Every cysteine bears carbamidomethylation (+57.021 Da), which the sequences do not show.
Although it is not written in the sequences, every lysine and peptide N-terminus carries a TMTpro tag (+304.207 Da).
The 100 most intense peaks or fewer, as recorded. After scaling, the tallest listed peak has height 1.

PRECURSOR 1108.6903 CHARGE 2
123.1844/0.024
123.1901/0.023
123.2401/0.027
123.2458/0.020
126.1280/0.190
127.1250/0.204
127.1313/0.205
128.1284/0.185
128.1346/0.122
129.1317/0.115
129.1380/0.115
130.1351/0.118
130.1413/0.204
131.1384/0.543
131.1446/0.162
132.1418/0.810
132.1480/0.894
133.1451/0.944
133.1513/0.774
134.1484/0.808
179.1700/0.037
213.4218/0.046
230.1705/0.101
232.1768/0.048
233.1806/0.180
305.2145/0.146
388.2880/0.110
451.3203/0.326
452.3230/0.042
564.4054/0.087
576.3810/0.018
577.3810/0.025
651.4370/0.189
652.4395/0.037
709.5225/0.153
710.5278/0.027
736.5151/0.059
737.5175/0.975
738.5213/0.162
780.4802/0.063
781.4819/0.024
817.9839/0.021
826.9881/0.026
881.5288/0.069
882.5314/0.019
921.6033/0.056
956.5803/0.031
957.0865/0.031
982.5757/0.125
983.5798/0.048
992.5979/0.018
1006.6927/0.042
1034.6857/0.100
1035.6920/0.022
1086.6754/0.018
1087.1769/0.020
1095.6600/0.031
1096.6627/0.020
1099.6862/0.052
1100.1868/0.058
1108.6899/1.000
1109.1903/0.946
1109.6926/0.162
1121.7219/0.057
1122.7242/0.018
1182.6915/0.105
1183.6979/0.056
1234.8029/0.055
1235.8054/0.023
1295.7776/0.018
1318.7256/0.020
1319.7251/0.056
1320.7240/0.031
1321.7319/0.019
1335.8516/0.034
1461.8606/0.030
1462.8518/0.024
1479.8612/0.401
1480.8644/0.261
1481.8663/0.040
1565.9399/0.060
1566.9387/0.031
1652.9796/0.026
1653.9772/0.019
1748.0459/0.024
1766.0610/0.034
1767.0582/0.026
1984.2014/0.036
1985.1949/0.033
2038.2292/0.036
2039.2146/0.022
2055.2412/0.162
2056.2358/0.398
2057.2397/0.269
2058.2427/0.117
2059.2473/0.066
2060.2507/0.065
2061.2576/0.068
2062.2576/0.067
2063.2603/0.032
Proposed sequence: KPSISITTESLK (prob. 99%)
Mods: only the fixed ones
Molecular formula: C81[13C]21H177N17[15N]6O29
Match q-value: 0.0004
Protein: Apoptotic chromatin condensation inducer in the nucleus (ACIN1, Q9UKV3)
Position in protein: 861-872
Protein's organism: Homo sapiens
Residues the ladder does not order: P2-S3
Ion assignments:
- 126.1280: reporter
- 127.1250: reporter
- 127.1313: reporter
- 128.1284: reporter
- 128.1346: reporter
- 129.1317: reporter
- 129.1380: reporter
- 130.1351: reporter
- 130.1413: reporter
- 131.1384: reporter
- 131.1446: reporter
- 132.1418: reporter
- 132.1480: reporter
- 133.1451: reporter
- 133.1513: reporter
- 134.1484: reporter
- 305.2145: tag ion
- 451.3203: y1
- 452.3230: y1+i
- 564.4054: y2
- 651.4370: y3
- 652.4395: y3+i
- 709.5225: a1
- 710.5278: a1+i
- 737.5175: b1
- 738.5213: b1+i
- 780.4802: y4
- 781.4819: y4+i
- 817.9839: b10-H2O²⁺
- 826.9881: b10²⁺
- 881.5288: y5
- 882.5314: y5+i
- 921.6033: b3
- 982.5757: y6
- 983.5798: y6+i
- 1006.6927: a4
- 1034.6857: b4
- 1035.6920: b4+i
- 1095.6600: y7
- 1096.6627: y7+i
- 1099.6862: parent-H2O²⁺
- 1100.1868: parent-H2O²⁺+i
- 1108.6899: parent²⁺
- 1109.1903: parent²⁺+i
- 1109.6926: parent²⁺+2i
- 1121.7219: b5
- 1122.7242: b5+i
- 1182.6915: y8
- 1183.6979: y8+i
- 1234.8029: b6
- 1235.8054: b6+i
- 1295.7776: y9
- 1335.8516: b7
- 1461.8606: y11-H2O
- 1462.8518: y11-H2O+i
- 1479.8612: y11
- 1480.8644: y11+i
- 1481.8663: y11+2i
- 1565.9399: b9
- 1566.9387: b9+i
- 1652.9796: b10
- 1653.9772: b10+i
- 1748.0459: b11-H2O
- 1766.0610: b11
- 1767.0582: b11+i

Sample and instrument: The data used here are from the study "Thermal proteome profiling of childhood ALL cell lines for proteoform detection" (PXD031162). In terms of species, the sample is from Homo sapiens. Cells heated 3 min at 8 temperatures (41–63 °C), freeze-thaw lysis, soluble fraction digested with Lys-C/trypsin, TMTpro 16-plex labeled (two cell lines per set), HiRIEF fractionation (pI 3-10), nanoLC C18 on Q Exactive HF, DDA top5 HCD. Conditions of this sample: material: cells; health: childhood B cell precursor acute lymphoblastic leukemia; extract: soluble protein after heat treatment; fraction: 55. The digest was prepared with trypsin. Tandem mass spectra were obtained on Q Exactive HF by means of HCD fragmentation.